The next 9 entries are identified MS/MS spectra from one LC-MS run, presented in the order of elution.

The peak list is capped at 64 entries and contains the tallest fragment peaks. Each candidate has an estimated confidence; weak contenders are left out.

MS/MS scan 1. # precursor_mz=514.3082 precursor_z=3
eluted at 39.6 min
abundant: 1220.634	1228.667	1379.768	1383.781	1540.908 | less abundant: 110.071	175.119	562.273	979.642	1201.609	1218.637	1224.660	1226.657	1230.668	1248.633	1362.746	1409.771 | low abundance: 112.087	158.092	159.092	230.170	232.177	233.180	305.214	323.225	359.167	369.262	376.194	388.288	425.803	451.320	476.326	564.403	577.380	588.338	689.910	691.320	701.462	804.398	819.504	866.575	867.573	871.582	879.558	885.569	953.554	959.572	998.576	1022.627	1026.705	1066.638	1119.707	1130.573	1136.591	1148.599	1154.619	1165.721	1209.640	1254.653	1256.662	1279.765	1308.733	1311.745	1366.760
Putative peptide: [TMTpro]-K[TMTpro]IEWNSR, highly likely
Explained peaks: immonium R-NH3 = 112.087 | y1-NH3 = 158.092 | immonium W = 159.092 | y1 = 175.119 | cleaved tag = 305.214 | y3-NH3 = 359.167 | b1^2 = 369.262 | y3 = 376.194 | b2^2 = 425.803 | y4 = 562.273 | y5 = 691.320 | y6 = 804.398 | b3 = 979.642 | b4 = 1165.721 | b5 = 1279.765 | parent = 1540.908

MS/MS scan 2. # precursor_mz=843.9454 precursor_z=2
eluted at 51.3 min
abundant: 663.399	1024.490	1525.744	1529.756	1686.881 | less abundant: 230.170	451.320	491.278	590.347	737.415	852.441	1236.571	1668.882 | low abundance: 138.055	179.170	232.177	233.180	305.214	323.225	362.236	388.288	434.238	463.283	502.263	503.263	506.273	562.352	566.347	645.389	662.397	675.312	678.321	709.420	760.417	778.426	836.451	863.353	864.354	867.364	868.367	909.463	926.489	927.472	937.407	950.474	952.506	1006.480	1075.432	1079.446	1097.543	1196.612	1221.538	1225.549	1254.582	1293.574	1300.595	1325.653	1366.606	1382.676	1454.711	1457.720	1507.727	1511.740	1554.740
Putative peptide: [TMTpro]-GEVFDGDPDK[TMTpro], almost certain
Explained peaks: cleaved tag = 305.214 | b1 = 362.236 | y1 = 451.320 | a2 = 463.283 | b2 = 491.278 | a3 = 562.352 | y2 = 566.347 | b3 = 590.347 | y3-H2O = 645.389 | y3 = 663.399 | a4 = 709.420 | b4 = 737.415 | y4-H2O = 760.417 | y4 = 778.426 | b5 = 852.441 | b6 = 909.463 | y6 = 950.474 | b7-H2O = 1006.480 | b7 = 1024.490 | y7 = 1097.543 | y8 = 1196.612 | b9 = 1236.571 | y9 = 1325.653 | parent = 1686.881

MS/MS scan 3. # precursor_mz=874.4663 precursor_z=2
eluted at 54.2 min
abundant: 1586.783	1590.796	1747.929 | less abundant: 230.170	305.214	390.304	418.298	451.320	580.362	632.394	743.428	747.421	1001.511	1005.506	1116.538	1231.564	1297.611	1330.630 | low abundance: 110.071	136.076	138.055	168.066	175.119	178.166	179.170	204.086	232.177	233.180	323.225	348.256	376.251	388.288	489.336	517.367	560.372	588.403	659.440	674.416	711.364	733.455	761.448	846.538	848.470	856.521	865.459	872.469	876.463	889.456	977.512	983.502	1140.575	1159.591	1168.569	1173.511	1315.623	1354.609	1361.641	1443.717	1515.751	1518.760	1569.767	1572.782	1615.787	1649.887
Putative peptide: [TMTpro]-IVDDEEYEK[TMTpro], almost certain
Explained peaks: immonium Y = 136.076 | cleaved tag = 305.214 | a1 = 390.304 | b1 = 418.298 | y1 = 451.320 | b2 = 517.367 | y2 = 580.362 | b3 = 632.394 | y3 = 743.428 | b4 = 747.421 | a5 = 848.470 | parent-H2O^2 = 865.459 | y4 = 872.469 | b5 = 876.463 | a6 = 977.512 | y5-H2O = 983.502 | y5 = 1001.511 | b6 = 1005.506 | y6 = 1116.538 | a7 = 1140.575 | b7 = 1168.569 | y7 = 1231.564 | b8 = 1297.611 | y8 = 1330.630 | parent = 1747.929

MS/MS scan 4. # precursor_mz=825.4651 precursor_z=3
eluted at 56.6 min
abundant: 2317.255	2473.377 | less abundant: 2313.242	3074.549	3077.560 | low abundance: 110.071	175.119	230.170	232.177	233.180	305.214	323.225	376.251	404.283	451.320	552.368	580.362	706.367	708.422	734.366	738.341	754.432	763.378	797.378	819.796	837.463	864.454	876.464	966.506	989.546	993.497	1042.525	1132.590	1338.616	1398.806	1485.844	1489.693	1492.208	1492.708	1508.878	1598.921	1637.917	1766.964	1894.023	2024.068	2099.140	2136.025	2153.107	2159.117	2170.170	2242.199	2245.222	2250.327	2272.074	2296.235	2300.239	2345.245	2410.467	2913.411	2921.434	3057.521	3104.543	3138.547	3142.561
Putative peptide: [TMTpro]-AEEELLSK[TMTpro]EEQEK[TMTpro], highly likely
Explained peaks: cleaved tag = 305.214 | b1 = 376.251 | y1 = 451.320 | y2 = 580.362 | y3 = 708.422 | b4 = 763.378 | parent-NH3^3 = 819.796 | y4 = 837.463 | b5 = 876.464 | y5 = 966.506 | b6 = 989.546 | y6 = 1398.806 | y7 = 1485.844 | b8 = 1508.878 | y8 = 1598.921 | b9 = 1637.917 | b10 = 1766.964 | b12 = 2024.068 | y12 = 2099.140

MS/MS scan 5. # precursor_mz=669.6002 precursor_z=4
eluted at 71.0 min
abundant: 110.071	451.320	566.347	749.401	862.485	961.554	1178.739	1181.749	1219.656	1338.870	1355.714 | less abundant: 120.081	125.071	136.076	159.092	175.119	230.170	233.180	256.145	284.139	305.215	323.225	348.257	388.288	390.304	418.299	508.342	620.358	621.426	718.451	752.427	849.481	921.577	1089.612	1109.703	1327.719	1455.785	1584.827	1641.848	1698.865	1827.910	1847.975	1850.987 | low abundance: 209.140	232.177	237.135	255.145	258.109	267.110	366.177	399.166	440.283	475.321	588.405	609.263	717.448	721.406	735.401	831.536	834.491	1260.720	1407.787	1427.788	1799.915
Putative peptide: [TMTpro]-LSDELVQEHVEGGEPWDK[TMTpro], almost certain
Explained peaks: immonium H = 110.071 | immonium W = 159.092 | int(HV-CO) = 209.140 | int(HV) = 237.135 | int(PW-CO) = 256.145 | int(QE) = 258.109 | int(EH) = 267.110 | int(PW) = 284.139 | cleaved tag = 305.215 | int(EHV) = 366.177 | a1 = 390.304 | int(PWD) = 399.166 | b1 = 418.299 | y1 = 451.320 | y2 = 566.347 | b3 = 620.358 | a4 = 721.406 | y3-NH3 = 735.401 | b4 = 749.401 | y3 = 752.427 | a5 = 834.491 | y4 = 849.481 | b5 = 862.485 | b6 = 961.554 | b7 = 1089.612 | a9 = 1327.719 | b9 = 1355.714

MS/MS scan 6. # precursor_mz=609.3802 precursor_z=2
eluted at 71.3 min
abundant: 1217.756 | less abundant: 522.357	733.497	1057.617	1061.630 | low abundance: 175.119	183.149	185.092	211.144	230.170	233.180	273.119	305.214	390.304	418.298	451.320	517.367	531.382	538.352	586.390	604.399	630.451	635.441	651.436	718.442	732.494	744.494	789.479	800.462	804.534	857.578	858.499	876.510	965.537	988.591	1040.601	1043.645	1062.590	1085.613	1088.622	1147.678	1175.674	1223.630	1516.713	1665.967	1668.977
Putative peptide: [TMTpro]-LLVNLADR, highly likely
Explained peaks: y1 = 175.119 | y2-NH3 = 273.119 | cleaved tag = 305.214 | a1 = 390.304 | b1 = 418.298 | b2 = 531.382 | b3 = 630.451 | b4 = 744.494 | y7 = 800.462 | b5 = 857.578 | b7 = 1043.645 | parent = 1217.756

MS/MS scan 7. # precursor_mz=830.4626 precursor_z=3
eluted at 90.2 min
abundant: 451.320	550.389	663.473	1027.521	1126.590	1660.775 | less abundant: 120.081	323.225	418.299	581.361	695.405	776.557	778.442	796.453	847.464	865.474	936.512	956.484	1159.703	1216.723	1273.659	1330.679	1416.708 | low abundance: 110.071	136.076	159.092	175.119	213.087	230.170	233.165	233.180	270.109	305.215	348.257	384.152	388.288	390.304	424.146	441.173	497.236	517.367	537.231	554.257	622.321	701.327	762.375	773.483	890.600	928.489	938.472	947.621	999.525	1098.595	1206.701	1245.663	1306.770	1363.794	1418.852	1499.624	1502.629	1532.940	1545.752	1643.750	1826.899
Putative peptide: [TMTpro]-LYNTC[Carbamidomethyl]AVFGPDGNLLVK[TMTpro], almost certain
Explained peaks: immonium F = 120.081 | immonium Y = 136.076 | int(PD) = 213.087 | int(GPD) = 270.109 | cleaved tag = 305.215 | int(PDGN) = 384.152 | a1 = 390.304 | b1 = 418.299 | y1 = 451.320 | int(PDGNL) = 497.236 | y2 = 550.389 | b2 = 581.361 | y3 = 663.473 | b3 = 695.405 | y4 = 776.557 | b4-H2O = 778.442 | b4 = 796.453 | y13^2 = 847.464 | y5 = 890.600 | a5 = 928.489 | b5-H2O = 938.472 | y6 = 947.621 | b5 = 956.484 | a6 = 999.525 | b6 = 1027.521 | a7 = 1098.595 | b7 = 1126.590 | y8 = 1159.703 | y9 = 1216.723 | a8 = 1245.663 | b8 = 1273.659 | b9 = 1330.679 | y10 = 1363.794 | b14 = 1826.899

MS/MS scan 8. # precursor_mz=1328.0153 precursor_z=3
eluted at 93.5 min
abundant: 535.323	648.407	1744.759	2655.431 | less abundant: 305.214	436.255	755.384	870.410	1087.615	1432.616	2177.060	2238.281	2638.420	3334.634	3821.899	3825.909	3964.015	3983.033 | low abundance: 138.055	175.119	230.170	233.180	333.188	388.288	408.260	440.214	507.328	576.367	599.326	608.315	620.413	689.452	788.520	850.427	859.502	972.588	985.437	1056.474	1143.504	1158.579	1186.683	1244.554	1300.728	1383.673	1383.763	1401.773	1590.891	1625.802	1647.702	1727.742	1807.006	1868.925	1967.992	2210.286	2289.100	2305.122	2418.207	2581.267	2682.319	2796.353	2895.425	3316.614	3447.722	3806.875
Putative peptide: [TMTpro]-MVIPGGIDVNTYLQK[TMTpro]PSQGMTSADDFFQGTR, almost certain
Explained peaks: y1 = 175.119 | cleaved tag = 305.214 | y3 = 333.188 | a1 = 408.260 | b1 = 436.255 | int(PGGID) = 440.214 | a2 = 507.328 | b2 = 535.323 | y5 = 608.315 | a3 = 620.413 | b3 = 648.407 | y6 = 755.384 | b6 = 859.502 | y7 = 870.410 | b7 = 972.588 | y8 = 985.437 | y9 = 1056.474 | b8 = 1087.615 | y10 = 1143.504 | b9 = 1186.683 | y11 = 1244.554 | b10 = 1300.728 | b11-H2O = 1383.763 | b11 = 1401.773 | y13 = 1432.616 | y15 = 1647.702 | y16-NH3 = 1727.742 | y16 = 1744.759 | y17 = 2177.060 | a15 = 2210.286 | b15 = 2238.281 | y18 = 2305.122 | y19 = 2418.207 | y20 = 2581.267 | y21 = 2682.319 | y22 = 2796.353 | y23 = 2895.425 | y28-H2O = 3316.614 | y28 = 3334.634 | y29 = 3447.722

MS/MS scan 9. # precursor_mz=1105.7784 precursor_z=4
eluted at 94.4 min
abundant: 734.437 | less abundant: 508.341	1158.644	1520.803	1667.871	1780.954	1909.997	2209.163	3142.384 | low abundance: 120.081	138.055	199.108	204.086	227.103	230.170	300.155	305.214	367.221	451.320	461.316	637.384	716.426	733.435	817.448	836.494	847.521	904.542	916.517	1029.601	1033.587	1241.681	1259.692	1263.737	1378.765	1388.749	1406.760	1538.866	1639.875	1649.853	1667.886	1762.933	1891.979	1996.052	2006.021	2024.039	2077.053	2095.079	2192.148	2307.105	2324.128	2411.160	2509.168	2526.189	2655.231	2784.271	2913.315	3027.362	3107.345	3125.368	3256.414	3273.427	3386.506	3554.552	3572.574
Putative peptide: [TMTpro]-RPSGDVLETFNFLENADDSDEEENDMIEGIPEGK[TMTpro], almost certain
Explained peaks: immonium F = 120.081 | int(PE-CO) = 199.108 | int(PE) = 227.103 | int(IEG) = 300.155 | cleaved tag = 305.214 | y1 = 451.320 | b1 = 461.316 | y2 = 508.341 | y3 = 637.384 | y4-H2O = 716.426 | y4 = 734.437 | b5 = 817.448 | y5 = 847.521 | y6 = 904.542 | b6 = 916.517 | b7 = 1029.601 | y7 = 1033.587 | b8 = 1158.644 | b9-H2O = 1241.681 | b9 = 1259.692 | a10 = 1378.765 | b10-H2O = 1388.749 | b10 = 1406.760 | b11 = 1520.803 | a12 = 1639.875 | b12-H2O = 1649.853 | b12 = 1667.871 | b13-H2O = 1762.933 | b13 = 1780.954 | b14-H2O = 1891.979 | b14 = 1909.997 | a15 = 1996.052 | b15-H2O = 2006.021 | b15 = 2024.039 | b16-H2O = 2077.053 | b16 = 2095.079 | b18-H2O = 2307.105 | b20-H2O = 2509.168 | b25-H2O = 3125.368 | b26-H2O = 3256.414

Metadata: The origin of the sample is Rattus norvegicus. Sample details: material: hippocampus; time: aged (70 weeks old at start); tmt mix: ethanol gavage and water gavage rats; fraction: 14. Cleavage enzyme: trypsin. Spectrometer: Q Exactive HF.